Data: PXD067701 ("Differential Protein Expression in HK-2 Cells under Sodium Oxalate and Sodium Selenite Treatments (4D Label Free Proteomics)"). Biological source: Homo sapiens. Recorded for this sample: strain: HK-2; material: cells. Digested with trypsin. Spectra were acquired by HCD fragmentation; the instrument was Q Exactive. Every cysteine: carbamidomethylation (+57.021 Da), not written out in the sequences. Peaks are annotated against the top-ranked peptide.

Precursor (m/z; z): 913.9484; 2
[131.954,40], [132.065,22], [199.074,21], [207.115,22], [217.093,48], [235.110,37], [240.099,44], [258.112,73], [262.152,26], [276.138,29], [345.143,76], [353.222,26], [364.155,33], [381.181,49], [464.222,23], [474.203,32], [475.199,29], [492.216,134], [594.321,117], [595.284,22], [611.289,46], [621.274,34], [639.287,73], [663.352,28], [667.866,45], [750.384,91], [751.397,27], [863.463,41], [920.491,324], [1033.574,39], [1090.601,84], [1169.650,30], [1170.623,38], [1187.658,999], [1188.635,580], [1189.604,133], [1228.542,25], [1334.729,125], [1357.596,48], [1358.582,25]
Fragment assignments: 1228.542 is y10; 1357.596 is y11; 353.222 is b4-H2O
Assignment: GLVTVEDEQAWMASYK (tentative)
Measured neutral mass: 1825.882 Da